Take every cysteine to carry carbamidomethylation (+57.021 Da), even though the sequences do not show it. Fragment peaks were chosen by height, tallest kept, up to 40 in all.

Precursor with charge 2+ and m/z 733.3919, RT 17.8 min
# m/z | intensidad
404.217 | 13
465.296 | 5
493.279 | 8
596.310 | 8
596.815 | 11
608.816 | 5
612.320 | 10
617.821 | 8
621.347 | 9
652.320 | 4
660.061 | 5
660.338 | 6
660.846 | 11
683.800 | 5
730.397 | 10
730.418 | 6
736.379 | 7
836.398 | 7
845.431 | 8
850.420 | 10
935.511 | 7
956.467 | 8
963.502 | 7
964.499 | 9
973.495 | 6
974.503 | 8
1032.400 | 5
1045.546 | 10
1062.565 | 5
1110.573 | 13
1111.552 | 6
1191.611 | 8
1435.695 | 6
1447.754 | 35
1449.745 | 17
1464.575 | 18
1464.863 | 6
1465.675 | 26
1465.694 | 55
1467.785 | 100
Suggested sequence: KNLHQDNLVEQK [almost certain]
Mods: none | Calculated monoisotopic mass: 1464.7685 Da | Precursor mass error: +0.5 ppm | Order not fixed by the main ion series: K1-N2
Fragment assignments:
404.22	y3+
465.30	a4+
493.28	b4+
596.31	b10++
596.82	b10++ isotope
612.32	y10++
621.35	b5+
660.34	b11++
730.42	y6+
736.38	b6+
845.43	y7+
850.42	b7+
935.51	a8+
956.47	y8-NH3+
963.50	b8+
973.50	y8+
974.50	y8+ isotope
1045.55	b9-NH3+
1062.57	b9+
1110.57	y9+
1191.61	b10+

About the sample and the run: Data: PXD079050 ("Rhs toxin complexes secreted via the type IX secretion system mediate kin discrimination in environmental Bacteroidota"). In terms of species, the sample is from Chryseobacterium nematophagum. Sample conditions: material: culture supernatant (secreted proteins); time: overnight culture; extract: TCA precipitation. The protein sample was treated with trypsin for digestion. MS used: timsTOF HT.